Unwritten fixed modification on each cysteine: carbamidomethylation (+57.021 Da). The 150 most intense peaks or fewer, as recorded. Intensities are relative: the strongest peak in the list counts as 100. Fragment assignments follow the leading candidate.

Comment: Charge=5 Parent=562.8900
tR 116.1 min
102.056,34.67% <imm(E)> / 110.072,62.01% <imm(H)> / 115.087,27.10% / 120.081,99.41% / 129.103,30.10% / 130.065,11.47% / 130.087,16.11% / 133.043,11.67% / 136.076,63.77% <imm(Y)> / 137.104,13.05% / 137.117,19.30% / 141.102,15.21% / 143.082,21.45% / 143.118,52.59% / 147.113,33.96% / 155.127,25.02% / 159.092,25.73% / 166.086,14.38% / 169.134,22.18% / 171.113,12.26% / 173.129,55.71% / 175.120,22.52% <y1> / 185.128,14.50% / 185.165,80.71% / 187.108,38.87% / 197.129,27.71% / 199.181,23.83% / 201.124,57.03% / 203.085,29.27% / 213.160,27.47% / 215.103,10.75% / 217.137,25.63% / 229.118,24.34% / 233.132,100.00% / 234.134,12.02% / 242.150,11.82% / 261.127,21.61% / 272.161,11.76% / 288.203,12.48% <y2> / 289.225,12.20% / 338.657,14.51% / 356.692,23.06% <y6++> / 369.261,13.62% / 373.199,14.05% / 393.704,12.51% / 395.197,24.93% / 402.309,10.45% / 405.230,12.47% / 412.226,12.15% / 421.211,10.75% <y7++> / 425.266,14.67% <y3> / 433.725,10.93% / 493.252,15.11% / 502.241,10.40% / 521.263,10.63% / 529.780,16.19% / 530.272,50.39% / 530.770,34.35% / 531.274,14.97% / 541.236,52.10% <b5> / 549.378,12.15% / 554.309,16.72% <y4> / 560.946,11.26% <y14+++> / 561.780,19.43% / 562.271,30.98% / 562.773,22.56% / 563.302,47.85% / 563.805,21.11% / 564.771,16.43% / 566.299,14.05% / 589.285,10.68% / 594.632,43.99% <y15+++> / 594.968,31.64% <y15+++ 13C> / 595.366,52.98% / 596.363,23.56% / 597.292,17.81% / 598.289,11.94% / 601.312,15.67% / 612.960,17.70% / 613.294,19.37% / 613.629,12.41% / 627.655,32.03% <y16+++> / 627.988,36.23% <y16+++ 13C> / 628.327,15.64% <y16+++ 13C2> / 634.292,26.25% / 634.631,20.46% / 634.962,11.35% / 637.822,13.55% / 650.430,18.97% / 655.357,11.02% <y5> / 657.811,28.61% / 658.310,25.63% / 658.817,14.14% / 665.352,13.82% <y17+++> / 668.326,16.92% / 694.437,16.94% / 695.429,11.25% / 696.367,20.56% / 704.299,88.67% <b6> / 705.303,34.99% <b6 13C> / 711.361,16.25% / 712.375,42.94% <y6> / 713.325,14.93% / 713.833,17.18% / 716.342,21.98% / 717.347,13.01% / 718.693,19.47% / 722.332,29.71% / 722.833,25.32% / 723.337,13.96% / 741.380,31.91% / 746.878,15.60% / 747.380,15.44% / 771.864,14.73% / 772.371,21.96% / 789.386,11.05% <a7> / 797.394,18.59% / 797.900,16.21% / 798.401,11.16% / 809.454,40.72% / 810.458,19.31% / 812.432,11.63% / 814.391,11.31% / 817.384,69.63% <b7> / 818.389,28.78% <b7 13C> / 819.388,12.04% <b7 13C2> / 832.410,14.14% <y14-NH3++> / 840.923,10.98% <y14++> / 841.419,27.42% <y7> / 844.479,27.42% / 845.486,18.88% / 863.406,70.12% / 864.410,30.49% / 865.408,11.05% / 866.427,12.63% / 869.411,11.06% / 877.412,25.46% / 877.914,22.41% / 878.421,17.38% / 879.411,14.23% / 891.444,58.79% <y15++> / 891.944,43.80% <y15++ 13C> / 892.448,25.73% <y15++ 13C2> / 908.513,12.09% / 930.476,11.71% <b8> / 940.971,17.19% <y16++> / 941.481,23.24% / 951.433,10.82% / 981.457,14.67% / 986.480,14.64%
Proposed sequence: N(deam)GRPDYIIVTQRPLTDEEGTEHLR - 90%
Chemical formula: C120H192N36O42; Calculated monoisotopic mass: 2809.3995 Da; Mass error: +5.0 ppm; Explained intensity: 28%; Species: Homo sapiens; Precursor neutral mass: 2809.414 Da; Order taken from the database: N1-D5, Q11-E17

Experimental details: Organism of origin: Homo sapiens. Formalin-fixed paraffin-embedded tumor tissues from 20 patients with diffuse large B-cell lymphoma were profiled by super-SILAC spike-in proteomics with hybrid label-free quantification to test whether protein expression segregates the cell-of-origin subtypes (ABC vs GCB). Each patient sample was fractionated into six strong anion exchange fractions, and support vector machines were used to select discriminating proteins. The sample: material: formalin-fixed paraffin-embedded tumor tissue; clinical group: diffuse large B-cell lymphoma; mixed: patient tumor and super-SILAC cell line standard; extract: tryptic peptides, strong anion exchange fractionation. Protein digestion was performed with trypsin. Fragmentation by HCD.